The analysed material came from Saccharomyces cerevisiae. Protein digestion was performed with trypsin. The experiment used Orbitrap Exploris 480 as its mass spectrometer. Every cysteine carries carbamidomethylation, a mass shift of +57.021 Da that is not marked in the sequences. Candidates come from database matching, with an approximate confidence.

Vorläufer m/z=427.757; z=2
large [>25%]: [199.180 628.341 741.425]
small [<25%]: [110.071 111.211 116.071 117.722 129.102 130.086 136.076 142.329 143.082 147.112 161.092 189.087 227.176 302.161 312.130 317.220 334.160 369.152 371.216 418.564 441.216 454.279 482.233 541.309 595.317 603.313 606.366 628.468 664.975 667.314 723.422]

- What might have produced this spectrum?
  LLSSHGIK [99%]

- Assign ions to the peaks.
  110.071 is Imm-H, 129.102 is y1-H2O, 130.086 is y1-NH3, 147.112 is y1, 199.180 is a2, 227.176 is b2, 312.130 is int SSH, 317.220 is y3, 369.152 is int SSHG, 371.216 is y7(2+), 454.279 is y4, 541.309 is y5, 595.317 is b6, 628.341 is y6, 723.422 is y7-H2O, 741.425 is y7

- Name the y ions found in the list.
  y1, y3, y4, y5, y6 and y7.

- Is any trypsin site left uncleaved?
  No site was missed.

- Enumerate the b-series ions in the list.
  b2 and b6.

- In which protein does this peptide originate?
  Mitochondrial inner membrane protein OXA1 (OXA1, P39952), residues 190 to 197.